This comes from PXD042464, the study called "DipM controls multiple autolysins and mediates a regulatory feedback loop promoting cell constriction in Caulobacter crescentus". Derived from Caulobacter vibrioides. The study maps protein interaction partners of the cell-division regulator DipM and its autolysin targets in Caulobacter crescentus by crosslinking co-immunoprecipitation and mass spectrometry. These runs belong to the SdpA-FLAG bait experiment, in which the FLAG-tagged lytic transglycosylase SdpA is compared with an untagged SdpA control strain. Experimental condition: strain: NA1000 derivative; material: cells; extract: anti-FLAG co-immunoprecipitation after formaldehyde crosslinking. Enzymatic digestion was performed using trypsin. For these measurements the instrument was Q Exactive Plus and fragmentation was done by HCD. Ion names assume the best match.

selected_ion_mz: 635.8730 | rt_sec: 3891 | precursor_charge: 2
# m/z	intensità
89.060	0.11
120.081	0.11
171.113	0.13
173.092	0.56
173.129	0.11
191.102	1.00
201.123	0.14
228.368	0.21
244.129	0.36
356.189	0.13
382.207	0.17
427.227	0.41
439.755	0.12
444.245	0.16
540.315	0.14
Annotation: 191.102: y2 +TA, 171.113: b2 +LG, 356.189: b4 +AN, 427.227: b5 +A, 540.315: b6 +I, 173.092: y2-H2O, 244.129: y3-H2O, 444.245: y5-H2O, 173.129: SL-CO internal, 201.123: SL internal
Rank 1: LGANAILGVSLATA, fairly high, 90%
Modified residues: none | Chemical formula: C56H99N15O18 | Calculated mass: 1269.7293 Da | Precursor error: +1.7 ppm | Share of listed intensity explained: 81% | Bond coverage: 5 of 13 | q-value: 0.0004 | Measured neutral mass: 1269.731 Da | Cleavage: one end was not made by the enzyme | Stretches of unproven order: L1-G2, A3-N4, L7-A12, T13-A14